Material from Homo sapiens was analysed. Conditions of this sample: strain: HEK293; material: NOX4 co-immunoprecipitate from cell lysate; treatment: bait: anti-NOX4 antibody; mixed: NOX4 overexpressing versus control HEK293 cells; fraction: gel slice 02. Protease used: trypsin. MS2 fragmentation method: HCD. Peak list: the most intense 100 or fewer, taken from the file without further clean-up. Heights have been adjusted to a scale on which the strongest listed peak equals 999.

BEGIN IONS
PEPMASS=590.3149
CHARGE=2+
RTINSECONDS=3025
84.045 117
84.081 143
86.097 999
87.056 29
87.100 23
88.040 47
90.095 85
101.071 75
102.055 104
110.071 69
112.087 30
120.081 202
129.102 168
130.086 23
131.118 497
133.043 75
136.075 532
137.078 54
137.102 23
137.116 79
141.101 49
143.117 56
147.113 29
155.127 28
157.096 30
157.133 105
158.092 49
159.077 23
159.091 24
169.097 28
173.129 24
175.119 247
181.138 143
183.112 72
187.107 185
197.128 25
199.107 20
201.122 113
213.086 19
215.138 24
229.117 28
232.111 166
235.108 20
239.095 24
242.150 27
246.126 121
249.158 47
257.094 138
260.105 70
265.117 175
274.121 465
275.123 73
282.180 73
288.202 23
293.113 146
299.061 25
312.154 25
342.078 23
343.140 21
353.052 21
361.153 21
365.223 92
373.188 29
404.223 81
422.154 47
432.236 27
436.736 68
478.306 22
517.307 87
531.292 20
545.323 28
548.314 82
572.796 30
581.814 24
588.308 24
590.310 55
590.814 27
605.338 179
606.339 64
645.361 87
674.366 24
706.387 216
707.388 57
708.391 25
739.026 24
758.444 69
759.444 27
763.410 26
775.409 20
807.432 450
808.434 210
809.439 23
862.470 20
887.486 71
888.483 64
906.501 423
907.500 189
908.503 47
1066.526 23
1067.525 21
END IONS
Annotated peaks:
  175.119 y1 +R
  288.202 y2 +L
  548.314 y4 +PY
  605.338 y5 +G
  706.387 y6 +T
  807.432 y7 +T
  404.223 y7^2
  906.501 y8 +V
  1066.526 y9 +C[Carbamidomethyl]
  274.121 b2 +LC[Carbamidomethyl]
  373.188 b3 +V
  158.092 y1-NH3
  531.292 y4-NH3
  588.308 y5-NH3
  246.126 a2
  590.310 precursor^2
  159.077 int. TG
  173.129 int. VT-CO
  183.112 int. VT-H2O
  201.122 int. VT
  232.111 int. C[Carbamidomethyl]V-CO
  260.105 int. C[Carbamidomethyl]V
  343.140 int. C[Carbamidomethyl]VT-H2O
  361.153 int. C[Carbamidomethyl]VT
  86.097 imm L/I
  112.087 imm R-NH3
  133.043 imm C(cam)
  136.075 imm Y
  87.100 imm L/I+i
  137.078 imm Y+i
  275.123 b2+i
  590.814 precursor^2+i
  606.339 y5+i
  707.388 y6+i
  708.391 y6+2i
  808.434 y7+i
  809.439 y7+2i
  907.500 y8+i
  908.503 y8+2i
  1067.525 y9+i
Ranking:
#1 LC[Carbamidomethyl]VTTGPYLR (confidence 90%)
PTMs: carbamidomethylation on C2; Intensity explained: 57%; Protein match: Hydroperoxide isomerase ALOXE3 (ALOXE3, Q9BYJ1); Species: Homo sapiens